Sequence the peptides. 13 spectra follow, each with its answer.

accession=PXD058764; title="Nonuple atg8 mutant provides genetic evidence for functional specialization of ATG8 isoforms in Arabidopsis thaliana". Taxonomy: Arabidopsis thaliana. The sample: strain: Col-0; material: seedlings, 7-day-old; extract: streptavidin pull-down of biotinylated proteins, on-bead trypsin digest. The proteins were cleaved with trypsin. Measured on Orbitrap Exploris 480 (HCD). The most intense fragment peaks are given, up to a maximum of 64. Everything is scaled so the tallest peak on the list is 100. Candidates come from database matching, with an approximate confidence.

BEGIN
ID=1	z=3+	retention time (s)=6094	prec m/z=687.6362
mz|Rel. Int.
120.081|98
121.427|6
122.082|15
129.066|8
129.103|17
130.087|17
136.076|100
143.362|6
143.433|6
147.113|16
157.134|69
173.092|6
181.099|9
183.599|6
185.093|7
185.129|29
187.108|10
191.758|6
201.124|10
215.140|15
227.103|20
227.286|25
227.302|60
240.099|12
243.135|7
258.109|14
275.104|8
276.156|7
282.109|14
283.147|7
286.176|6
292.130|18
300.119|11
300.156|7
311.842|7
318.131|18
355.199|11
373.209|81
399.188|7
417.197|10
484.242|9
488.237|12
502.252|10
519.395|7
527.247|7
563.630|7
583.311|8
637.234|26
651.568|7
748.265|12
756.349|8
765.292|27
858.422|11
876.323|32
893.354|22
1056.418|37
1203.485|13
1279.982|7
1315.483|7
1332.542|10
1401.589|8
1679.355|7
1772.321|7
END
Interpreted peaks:
147.11 → y1 +K
276.16 → y2 +E
373.21 → y3 +P
187.11 → y3++
488.24 → y4 +D
637.23 → y5 +C(mmts)
765.29 → y6 +Q
893.35 → y7 +Q
1056.42 → y8 +Y
1203.49 → y9 +F
185.13 → b2 +AL
286.18 → b3 +T
502.25 → b5 +TD
858.42 → b8 +VQE
129.10 → y1-H2O
130.09 → y1-NH3
355.20 → y3-H2O
748.27 → y6-NH3
876.32 → y7-NH3
484.24 → b5-H2O
583.31 → b6-H2O
157.13 → a2
215.14 → LT internal
227.10 → PE internal
240.10 → QE-H2O internal
258.11 → QE internal
292.13 → YQ internal
300.12 → TTD-H2O internal
318.13 → TTD internal
417.20 → TTDV internal
120.08 → imm. F
136.08 → imm. Y
ID: ALTTDVQEFYQQC(mmts)DPEK
Confidence: confident
Alternatives: n/a
Theoretical neutral mass: 2059.8867 Da
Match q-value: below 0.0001

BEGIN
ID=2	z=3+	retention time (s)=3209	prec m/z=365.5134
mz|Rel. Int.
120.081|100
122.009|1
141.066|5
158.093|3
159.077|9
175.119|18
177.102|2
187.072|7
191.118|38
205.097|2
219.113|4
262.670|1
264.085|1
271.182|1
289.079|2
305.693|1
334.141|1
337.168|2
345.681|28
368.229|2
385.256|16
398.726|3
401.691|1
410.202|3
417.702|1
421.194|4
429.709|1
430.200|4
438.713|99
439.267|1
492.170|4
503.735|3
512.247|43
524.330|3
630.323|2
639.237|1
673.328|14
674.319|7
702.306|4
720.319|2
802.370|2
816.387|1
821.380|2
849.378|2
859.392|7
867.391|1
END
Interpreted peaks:
175.12 → y1 +R
385.26 → y3 +PL
271.18 → y4++ +R
345.68 → y5++ +C(mmts)
410.20 → y6++ +E
438.71 → y7++ +G
512.25 → y8++ +F
219.11 → b2 +AF
158.09 → y1-NH3
368.23 → y3-NH3
524.33 → y4-NH3
262.67 → y4-NH3++
673.33 → y5-NH3
337.17 → y5-NH3++
802.37 → y6-NH3
401.69 → y6-NH3++
859.39 → y7-NH3
429.71 → y7-H2O++
430.20 → y7-NH3++
503.74 → y8-NH3++
191.12 → a2
159.08 → GE-CO internal
177.10 → FG-CO internal
187.07 → GE internal
205.10 → FG internal
334.14 → FGE internal
492.17 → GEC(mmts)R internal
120.08 → imm. F
ID: AFGEC(mmts)RPLR
Confidence: confident
Alternatives: n/a
Theoretical neutral mass: 1093.5161 Da
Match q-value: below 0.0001

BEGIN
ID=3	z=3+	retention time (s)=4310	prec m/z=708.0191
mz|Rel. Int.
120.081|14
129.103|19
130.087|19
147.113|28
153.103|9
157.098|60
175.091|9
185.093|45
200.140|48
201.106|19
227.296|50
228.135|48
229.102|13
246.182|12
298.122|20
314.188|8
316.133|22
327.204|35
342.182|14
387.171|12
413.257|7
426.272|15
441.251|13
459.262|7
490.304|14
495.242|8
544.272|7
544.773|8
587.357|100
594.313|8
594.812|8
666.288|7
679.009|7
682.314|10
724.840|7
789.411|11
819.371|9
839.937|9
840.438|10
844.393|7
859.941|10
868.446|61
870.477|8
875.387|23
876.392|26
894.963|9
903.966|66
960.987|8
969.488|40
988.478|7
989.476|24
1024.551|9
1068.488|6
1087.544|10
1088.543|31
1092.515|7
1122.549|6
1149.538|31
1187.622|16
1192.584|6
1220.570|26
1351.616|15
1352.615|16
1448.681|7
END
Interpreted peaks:
147.11 → y1 +K
246.18 → y2 +V
490.30 → y4 +PF
587.36 → y5 +P
870.48 → y8 +PGE
1024.55 → y10 +PG
789.41 → y14++
839.94 → y15++ +T
868.45 → y16++ +G
903.97 → y17++ +A
969.49 → y18++ +M
679.01 → y19+++ +P
185.09 → b2 +SP
316.13 → b3 +M
387.17 → b4 +A
988.48 → b19++
129.10 → y1-H2O
130.09 → y1-NH3
859.94 → y16-NH3++
894.96 → y17-H2O++
298.12 → b3-H2O
157.10 → a2
201.11 → PM-CO internal
229.10 → PM internal
342.18 → PPF internal
441.25 → PPFV internal
120.08 → imm. F
840.44 → y15++ isotope
ID: SPMAGTFYRSPGPGEPPFVK
Confidence: confident
Alternatives: n/a
Theoretical neutral mass: 2121.0353 Da
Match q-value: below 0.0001

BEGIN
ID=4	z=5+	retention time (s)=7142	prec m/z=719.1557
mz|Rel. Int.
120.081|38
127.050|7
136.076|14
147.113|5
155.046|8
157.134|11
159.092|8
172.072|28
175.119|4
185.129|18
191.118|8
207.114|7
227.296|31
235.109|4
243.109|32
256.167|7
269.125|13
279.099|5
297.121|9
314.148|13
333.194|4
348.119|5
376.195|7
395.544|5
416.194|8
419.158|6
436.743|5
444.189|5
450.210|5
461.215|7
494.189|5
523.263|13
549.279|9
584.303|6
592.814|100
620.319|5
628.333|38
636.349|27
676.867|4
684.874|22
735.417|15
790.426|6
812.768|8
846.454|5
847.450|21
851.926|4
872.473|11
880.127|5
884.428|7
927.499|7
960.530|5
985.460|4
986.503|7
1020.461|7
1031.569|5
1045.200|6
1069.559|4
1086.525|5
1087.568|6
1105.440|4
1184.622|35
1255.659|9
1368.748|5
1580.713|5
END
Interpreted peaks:
175.12 → y1 +R
376.20 → y3 +SN
523.26 → y4 +F
636.35 → y5 +L
735.42 → y6 +V
872.47 → y7 +H
436.74 → y7++
1087.57 → y9 +TN
1184.62 → y10 +P
592.81 → y10++
395.54 → y10+++
1255.66 → y11 +A
628.33 → y11++
1368.75 → y12 +L
684.87 → y12++
927.50 → y17++
1069.56 → y19++ +HF
812.77 → y22+++ +AIN
846.45 → y23+++ +T
880.13 → y24+++ +T
172.07 → b2 +GN
243.11 → b3 +A
314.15 → b4 +A
461.22 → b5 +F
1020.46 → b20++
584.30 → y10-NH3++
155.05 → b2-NH3
297.12 → b4-NH3
444.19 → b5-NH3
157.13 → AI-CO internal
185.13 → AI internal
207.11 → FS-CO internal
235.11 → FS internal
256.17 → AIA internal
450.21 → PTNH internal
549.28 → PTNHV internal
120.08 → imm. F
ID: GNAAFSSGDFTTAINHFTEAIALAPTNHVLFSNR
Confidence: confident
Alternatives: n/a
Theoretical neutral mass: 3590.7542 Da
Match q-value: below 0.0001

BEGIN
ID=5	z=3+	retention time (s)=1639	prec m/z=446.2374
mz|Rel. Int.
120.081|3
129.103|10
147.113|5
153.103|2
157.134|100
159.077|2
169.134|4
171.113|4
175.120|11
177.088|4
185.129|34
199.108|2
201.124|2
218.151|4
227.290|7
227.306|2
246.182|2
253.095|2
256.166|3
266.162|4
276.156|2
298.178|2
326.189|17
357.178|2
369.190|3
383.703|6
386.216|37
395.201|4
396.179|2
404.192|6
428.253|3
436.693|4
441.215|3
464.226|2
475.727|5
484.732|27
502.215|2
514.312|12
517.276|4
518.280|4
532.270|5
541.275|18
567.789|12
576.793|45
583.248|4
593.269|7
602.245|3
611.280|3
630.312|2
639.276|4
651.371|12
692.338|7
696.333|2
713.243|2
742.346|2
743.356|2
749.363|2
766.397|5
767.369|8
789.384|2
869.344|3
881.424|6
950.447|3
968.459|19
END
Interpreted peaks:
175.12 → y1 +R
386.22 → y3 +PN
514.31 → y4 +K
651.37 → y5 +H
326.19 → y5++
766.40 → y6 +D
383.70 → y6++
881.42 → y7 +D
441.22 → y7++
968.46 → y8 +S
484.73 → y8++
541.28 → y9++ +L
576.79 → y10++ +A
185.13 → b2 +AI
256.17 → b3 +A
369.19 → y3-NH3
950.45 → y8-H2O
475.73 → y8-H2O++
532.27 → y9-H2O++
567.79 → y10-H2O++
157.13 → a2
201.12 → LS internal
253.10 → DH internal
266.16 → HK internal
ID: AIALSDDHKPNR
Confidence: confident
Alternatives: n/a
Theoretical neutral mass: 1335.6895 Da
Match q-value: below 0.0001

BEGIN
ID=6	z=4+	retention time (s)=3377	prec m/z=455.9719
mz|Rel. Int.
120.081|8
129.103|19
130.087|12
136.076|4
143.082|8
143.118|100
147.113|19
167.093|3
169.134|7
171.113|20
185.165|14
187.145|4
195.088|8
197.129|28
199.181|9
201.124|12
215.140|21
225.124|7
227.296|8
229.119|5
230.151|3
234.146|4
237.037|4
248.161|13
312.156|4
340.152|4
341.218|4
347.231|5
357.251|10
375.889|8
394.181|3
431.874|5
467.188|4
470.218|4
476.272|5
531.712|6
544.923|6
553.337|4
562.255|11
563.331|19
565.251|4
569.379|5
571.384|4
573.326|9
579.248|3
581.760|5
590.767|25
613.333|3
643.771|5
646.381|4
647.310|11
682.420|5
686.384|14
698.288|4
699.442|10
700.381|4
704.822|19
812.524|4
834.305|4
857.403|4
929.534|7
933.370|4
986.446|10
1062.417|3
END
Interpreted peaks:
147.11 → y1 +K
248.16 → y2 +T
347.23 → y3 +V
476.27 → y4 +E
613.33 → y5 +H
857.40 → y7 +ED
986.45 → y8 +E
562.26 → y9++ +H
590.77 → y10++ +G
394.18 → y10+++
647.31 → y11++ +L
431.87 → y11+++
704.82 → y12++ +D
470.22 → y12+++
171.11 → b2 +GL
129.10 → y1-H2O
130.09 → y1-NH3
230.15 → y2-H2O
581.76 → y10-H2O++
143.12 → a2
167.09 → GH-CO internal
195.09 → GH internal
201.12 → VT internal
229.12 → LD internal
ID: GLELDLGHEEDHEVTK
Confidence: confident
Alternatives: n/a
Theoretical neutral mass: 1819.8588 Da
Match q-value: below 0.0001

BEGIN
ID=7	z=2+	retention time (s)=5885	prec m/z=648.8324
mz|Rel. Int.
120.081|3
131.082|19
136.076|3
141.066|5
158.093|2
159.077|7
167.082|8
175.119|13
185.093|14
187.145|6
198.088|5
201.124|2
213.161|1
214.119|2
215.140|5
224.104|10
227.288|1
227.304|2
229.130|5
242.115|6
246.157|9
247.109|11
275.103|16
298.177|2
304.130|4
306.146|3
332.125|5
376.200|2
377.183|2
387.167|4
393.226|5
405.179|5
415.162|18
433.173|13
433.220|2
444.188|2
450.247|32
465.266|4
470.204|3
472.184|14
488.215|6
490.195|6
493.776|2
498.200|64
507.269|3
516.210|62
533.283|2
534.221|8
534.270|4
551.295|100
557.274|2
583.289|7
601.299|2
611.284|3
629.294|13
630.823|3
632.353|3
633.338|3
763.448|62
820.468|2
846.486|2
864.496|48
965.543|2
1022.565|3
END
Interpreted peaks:
175.12 → y1 +R
246.16 → y2 +A
393.23 → y3 +F
450.25 → y4 +G
551.30 → y5 +T
763.45 → y7 +LV
864.50 → y8 +T
965.54 → y9 +T
1022.57 → y10 +G
275.10 → b2 +(pyro)-QY
332.13 → b3 +G
433.17 → b4 +T
534.22 → b5 +T
158.09 → y1-NH3
229.13 → y2-NH3
376.20 → y3-NH3
433.22 → y4-NH3
533.28 → y5-H2O
534.27 → y5-NH3
632.35 → y6-H2O
633.34 → y6-NH3
846.49 → y8-H2O
415.16 → b4-H2O
516.21 → b5-H2O
629.29 → b6-H2O
247.11 → a2
304.13 → a3
405.18 → a4
131.08 → GT-CO internal
141.07 → GT-H2O internal
159.08 → GT internal
187.15 → TL-CO internal
201.12 → VT internal
213.16 → LV internal
215.14 → TL internal
306.15 → TGF internal
377.18 → TGFA internal
120.08 → imm. F
136.08 → imm. Y
ID: (pyro)-QYGTTLVTGFAR
Confidence: confident
Alternatives: n/a
Theoretical neutral mass: 1295.6510 Da
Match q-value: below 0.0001

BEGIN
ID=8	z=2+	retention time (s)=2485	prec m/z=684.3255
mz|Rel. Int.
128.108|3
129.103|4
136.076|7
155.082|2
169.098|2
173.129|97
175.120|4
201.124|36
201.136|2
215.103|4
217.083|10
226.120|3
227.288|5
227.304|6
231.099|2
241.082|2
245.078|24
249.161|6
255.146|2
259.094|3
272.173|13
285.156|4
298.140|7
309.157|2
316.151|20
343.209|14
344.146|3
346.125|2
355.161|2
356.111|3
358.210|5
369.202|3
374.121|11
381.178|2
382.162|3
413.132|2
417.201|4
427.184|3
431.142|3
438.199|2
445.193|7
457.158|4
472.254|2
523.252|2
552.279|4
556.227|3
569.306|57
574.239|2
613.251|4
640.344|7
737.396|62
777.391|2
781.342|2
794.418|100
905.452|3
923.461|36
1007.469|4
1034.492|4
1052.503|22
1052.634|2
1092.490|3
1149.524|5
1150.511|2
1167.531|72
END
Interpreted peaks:
175.12 → y1 +R
272.17 → y2 +P
343.21 → y3 +A
472.25 → y4 +E
569.31 → y5 +P
640.34 → y6 +A
737.40 → y7 +P
369.20 → y7++
794.42 → y8 +G
923.46 → y9 +E
1052.50 → y10 +E
1167.53 → y11 +D
201.12 → b2 +TV
316.15 → b3 +D
445.19 → b4 +E
574.24 → b5 +E
255.15 → y2-NH3
552.28 → y5-NH3
777.39 → y8-NH3
905.45 → y9-H2O
1034.49 → y10-H2O
1149.52 → y11-H2O
1150.51 → y11-NH3
298.14 → b3-H2O
427.18 → b4-H2O
556.23 → b5-H2O
613.25 → b6-H2O
781.34 → b8-H2O
173.13 → a2
417.20 → a4
155.08 → GP internal
169.10 → PA internal
215.10 → VD internal
217.08 → DE-CO internal
226.12 → GPA internal
231.10 → EE-CO internal
241.08 → EE-H2O internal
245.08 → DE internal
259.09 → EE internal
344.15 → VDE internal
355.16 → EGPA internal
356.11 → DEE-H2O internal
374.12 → DEE internal
431.14 → DEEG internal
ID: TVDEEGPAPEAPR
Confidence: confident
Alternatives: n/a
Theoretical neutral mass: 1366.6365 Da
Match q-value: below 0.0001
Species: Arabidopsis thaliana

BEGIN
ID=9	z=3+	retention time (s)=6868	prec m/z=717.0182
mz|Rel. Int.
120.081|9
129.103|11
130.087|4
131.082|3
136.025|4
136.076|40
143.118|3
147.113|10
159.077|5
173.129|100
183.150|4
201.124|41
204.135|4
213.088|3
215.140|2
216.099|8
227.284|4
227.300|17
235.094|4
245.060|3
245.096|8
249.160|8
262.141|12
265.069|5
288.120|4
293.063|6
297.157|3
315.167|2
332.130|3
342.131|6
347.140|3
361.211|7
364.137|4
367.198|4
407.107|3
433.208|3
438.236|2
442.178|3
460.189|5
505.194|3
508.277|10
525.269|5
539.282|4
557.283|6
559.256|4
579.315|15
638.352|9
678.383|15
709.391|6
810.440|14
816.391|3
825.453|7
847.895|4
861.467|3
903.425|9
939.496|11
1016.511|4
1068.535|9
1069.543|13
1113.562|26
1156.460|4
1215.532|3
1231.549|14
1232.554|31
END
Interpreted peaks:
147.11 → y1 +K
539.28 → y5
816.39 → y7 +NY
903.43 → y8 +S
1016.51 → y9 +L
1113.56 → y10 +P
557.28 → y10++
245.10 → b2 +(ac)-AM
332.13 → b3 +S
460.19 → b4 +Q
559.26 → b5 +V
129.10 → y1-H2O
130.09 → y1-NH3
442.18 → b4-H2O
297.16 → SQV-H2O internal
315.17 → SQV internal
347.14 → MSQ internal
120.08 → imm. F
136.08 → imm. Y
ID: (ac)-AMSQVVNTYPLSNYSFGTK
Confidence: probable
Alternatives: n/a
Theoretical neutral mass: 2148.0198 Da
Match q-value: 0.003
Species: Arabidopsis thaliana

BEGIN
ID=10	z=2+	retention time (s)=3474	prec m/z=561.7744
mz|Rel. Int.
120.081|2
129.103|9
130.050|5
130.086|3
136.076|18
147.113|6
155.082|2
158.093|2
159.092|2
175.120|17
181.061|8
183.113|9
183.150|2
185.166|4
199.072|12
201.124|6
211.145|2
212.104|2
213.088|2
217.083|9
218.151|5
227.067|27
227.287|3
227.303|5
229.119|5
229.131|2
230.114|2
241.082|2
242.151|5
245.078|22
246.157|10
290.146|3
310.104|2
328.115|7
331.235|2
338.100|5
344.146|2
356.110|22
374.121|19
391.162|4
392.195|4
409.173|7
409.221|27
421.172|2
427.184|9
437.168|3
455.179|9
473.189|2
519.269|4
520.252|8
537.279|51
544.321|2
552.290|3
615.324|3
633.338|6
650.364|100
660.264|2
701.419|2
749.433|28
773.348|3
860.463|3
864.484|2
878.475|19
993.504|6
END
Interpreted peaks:
175.12 → y1 +R
246.16 → y2 +A
409.22 → y3 +Y
537.28 → y4 +Q
650.36 → y5 +L
749.43 → y6 +V
878.48 → y7 +E
993.50 → y8 +D
245.08 → b2 +ED
374.12 → b3 +E
473.19 → b4 +V
158.09 → y1-NH3
229.13 → y2-NH3
392.20 → y3-NH3
519.27 → y4-H2O
520.25 → y4-NH3
633.34 → y5-NH3
860.46 → y7-H2O
227.07 → b2-H2O
356.11 → b3-H2O
455.18 → b4-H2O
217.08 → a2
201.12 → EV-CO internal
229.12 → EV internal
242.15 → LQ internal
344.15 → DEV internal
136.08 → imm. Y
ID: EDEVLQYAR
Confidence: confident
Alternatives: n/a
Theoretical neutral mass: 1121.5353 Da
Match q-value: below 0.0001

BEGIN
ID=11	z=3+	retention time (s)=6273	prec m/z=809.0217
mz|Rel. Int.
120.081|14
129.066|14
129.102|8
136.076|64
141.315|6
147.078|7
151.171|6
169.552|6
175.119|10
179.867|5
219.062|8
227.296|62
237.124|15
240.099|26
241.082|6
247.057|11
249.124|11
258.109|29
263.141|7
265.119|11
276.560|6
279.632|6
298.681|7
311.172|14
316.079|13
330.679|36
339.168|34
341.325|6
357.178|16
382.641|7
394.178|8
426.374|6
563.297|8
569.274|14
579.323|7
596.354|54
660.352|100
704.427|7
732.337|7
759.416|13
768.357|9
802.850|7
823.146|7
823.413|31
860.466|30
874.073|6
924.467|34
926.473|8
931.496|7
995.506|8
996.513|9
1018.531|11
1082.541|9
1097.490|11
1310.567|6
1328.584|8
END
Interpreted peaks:
175.12 → y1 +R
563.30 → y4 +LM(ox)Q
660.35 → y5 +P
330.68 → y5++
823.41 → y6 +Y
924.47 → y7 +T
995.51 → y8 +A
1082.54 → y9 +S
1328.58 → y11 +PC(mmts)
258.11 → b2 +EQ
357.18 → b3 +V
768.36 → b6 +FTY
1097.49 → b9 +VDD
596.35 → y5-CH4SO
298.68 → y5-CH4SO++
759.42 → y6-CH4SO
860.47 → y7-CH4SO
1018.53 → y9-CH4SO
1310.57 → y11-H2O
240.10 → b2-H2O
241.08 → b2-NH3
339.17 → b3-H2O
219.06 → PC(mmts)-CO internal
237.12 → TY-CO internal
247.06 → PC(mmts) internal
249.12 → FT internal
263.14 → YV internal
265.12 → TY internal
120.08 → imm. F
136.08 → imm. Y
996.51 → y8 isotope
ID: EQVFTYVDDPC(mmts)SATYPLM(ox)QR
Confidence: confident
Alternatives: n/a
Theoretical neutral mass: 2424.0436 Da
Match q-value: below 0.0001

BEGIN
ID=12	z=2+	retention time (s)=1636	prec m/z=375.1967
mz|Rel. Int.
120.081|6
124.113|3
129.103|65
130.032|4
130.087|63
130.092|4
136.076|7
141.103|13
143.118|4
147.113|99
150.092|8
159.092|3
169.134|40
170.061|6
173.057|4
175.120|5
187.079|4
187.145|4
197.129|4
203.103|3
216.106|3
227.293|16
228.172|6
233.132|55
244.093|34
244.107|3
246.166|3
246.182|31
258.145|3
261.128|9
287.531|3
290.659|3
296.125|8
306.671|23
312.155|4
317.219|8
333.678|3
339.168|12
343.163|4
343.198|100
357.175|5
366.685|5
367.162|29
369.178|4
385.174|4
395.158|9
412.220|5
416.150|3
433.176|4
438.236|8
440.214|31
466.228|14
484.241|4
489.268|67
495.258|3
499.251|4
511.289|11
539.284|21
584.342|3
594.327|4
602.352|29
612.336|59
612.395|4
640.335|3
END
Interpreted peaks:
147.11 → y1 +K
246.18 → y2 +V
317.22 → y3 +A
489.27 → y5 +DG
602.35 → y6 +L
261.13 → b2 +M(ox)L
433.18 → b4 +DG
129.10 → y1-H2O
130.09 → y1-NH3
228.17 → y2-H2O
584.34 → y6-H2O
197.13 → b2-CH4SO
312.16 → b3-CH4SO
369.18 → b4-CH4SO
440.21 → b5-CH4SO
539.28 → b6-CH4SO
233.13 → a2
343.20 → precursor-CH4SO++
366.69 → precursor-NH3++
244.09 → DGA internal
343.16 → DGAV internal
357.18 → LDGA internal
ID: M(ox)LDGAVK
Confidence: probable
Alternatives: n/a
Theoretical neutral mass: 748.3789 Da
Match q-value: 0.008

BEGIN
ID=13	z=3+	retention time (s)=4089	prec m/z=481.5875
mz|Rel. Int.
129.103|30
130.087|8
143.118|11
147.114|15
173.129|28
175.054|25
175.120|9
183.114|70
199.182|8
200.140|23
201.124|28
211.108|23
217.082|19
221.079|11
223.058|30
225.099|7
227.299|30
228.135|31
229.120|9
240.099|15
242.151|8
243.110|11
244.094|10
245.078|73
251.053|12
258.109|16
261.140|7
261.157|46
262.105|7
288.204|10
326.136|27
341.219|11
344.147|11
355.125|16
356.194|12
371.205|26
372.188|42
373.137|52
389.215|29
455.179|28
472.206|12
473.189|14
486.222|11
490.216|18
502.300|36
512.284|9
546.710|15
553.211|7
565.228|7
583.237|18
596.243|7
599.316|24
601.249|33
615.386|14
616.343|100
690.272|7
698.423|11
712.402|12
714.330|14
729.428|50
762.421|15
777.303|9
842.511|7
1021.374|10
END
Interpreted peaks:
147.11 → y1 +K
261.16 → y2 +N
389.22 → y3 +Q
502.30 → y4 +I
616.34 → y5 +N
729.43 → y6 +L
842.51 → y7 +I
229.12 → b2 +EV
344.15 → b3 +D
473.19 → b4 +E
601.25 → b5 +Q
714.33 → b6 +I
129.10 → y1-H2O
130.09 → y1-NH3
371.21 → y3-H2O
372.19 → y3-NH3
599.32 → y5-NH3
712.40 → y6-NH3
211.11 → b2-H2O
326.14 → b3-H2O
455.18 → b4-H2O
583.24 → b5-H2O
201.12 → a2
200.14 → LN-CO internal
217.08 → DE-CO internal
228.14 → LN internal
240.10 → EQ-H2O internal
242.15 → QI internal
243.11 → QN internal
245.08 → DE internal
258.11 → EQ internal
341.22 → ILN internal
355.13 → DEQ-H2O internal
356.19 → NIQ internal
373.14 → DEQ internal
472.21 → VDEQ internal
486.22 → DEQI internal
ID: EVDEQILNIQNK
Confidence: confident
Alternatives: n/a
Theoretical neutral mass: 1441.7413 Da
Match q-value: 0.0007